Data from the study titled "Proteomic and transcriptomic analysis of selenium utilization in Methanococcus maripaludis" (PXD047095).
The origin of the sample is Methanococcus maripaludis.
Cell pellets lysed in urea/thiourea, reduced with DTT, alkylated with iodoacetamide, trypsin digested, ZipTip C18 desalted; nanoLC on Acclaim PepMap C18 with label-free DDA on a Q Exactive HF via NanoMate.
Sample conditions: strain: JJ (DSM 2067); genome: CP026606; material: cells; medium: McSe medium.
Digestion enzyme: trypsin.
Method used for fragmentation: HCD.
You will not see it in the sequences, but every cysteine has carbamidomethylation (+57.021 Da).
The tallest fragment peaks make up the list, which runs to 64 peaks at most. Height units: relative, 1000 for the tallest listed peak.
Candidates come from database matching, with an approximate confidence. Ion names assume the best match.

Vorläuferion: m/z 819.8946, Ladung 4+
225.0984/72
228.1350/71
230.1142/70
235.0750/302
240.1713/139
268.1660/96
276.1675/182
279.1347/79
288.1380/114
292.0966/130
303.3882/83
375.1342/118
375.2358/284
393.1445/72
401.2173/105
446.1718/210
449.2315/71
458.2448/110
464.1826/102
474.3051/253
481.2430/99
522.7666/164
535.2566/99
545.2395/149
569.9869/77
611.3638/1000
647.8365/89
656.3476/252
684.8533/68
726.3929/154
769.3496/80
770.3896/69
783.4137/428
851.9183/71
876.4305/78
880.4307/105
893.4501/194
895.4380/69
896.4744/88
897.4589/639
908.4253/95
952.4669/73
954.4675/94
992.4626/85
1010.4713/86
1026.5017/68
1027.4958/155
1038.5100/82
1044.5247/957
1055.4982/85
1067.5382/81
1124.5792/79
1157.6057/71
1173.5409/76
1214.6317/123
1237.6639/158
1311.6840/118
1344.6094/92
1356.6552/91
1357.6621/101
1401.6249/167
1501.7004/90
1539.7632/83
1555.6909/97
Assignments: 276.17 -> y2+ +TR, 375.24 -> y3+ +V, 474.31 -> y4+ +V, 611.36 -> y5+ +H, 726.39 -> y6+ +N[Deamidated], 783.41 -> y7+ +G, 897.46 -> y8+ +N, 449.23 -> y8++, 1044.52 -> y9+ +F, 522.77 -> y9++, 1157.61 -> y10+ +I, 1214.63 -> y11+ +G, 1311.68 -> y12+ +P, 656.35 -> y12++, 684.85 -> y13++ +G, 1539.76 -> y16+ +GGG, 770.39 -> y16++, 851.92 -> y17++ +Y, 1356.66 -> y26++, 235.08 -> b2+ +SM[Oxidation], 292.10 -> b3+ +G, 393.14 -> b4+ +T, 464.18 -> b5+ +A, 880.43 -> y8-NH3+, 1027.50 -> y9-NH3+, 647.84 -> y12-NH3++, 375.13 -> b4-H2O+, 446.17 -> b5-H2O+, 545.24 -> b6-H2O+, 225.10 -> internal-SH, 228.14 -> internal-AVG, 230.11 -> internal-GTA, 268.17 -> internal-PGI
First choice: SM[Oxidation]GTAVGFSFFSHSIYGGGGPGIFNGN[Deamidated]HVVTR at M+2
Reliability: probable
Modifications: oxidation on M2 and deamidation on N27
Chemical formula: C147H212N40O44S
Bond coverage: 19 of 31
Observed mass: 3275.549 Da (M+2 peak)
Residues whose order the peaks leave open: S1-M2, G7-I15, T31-R32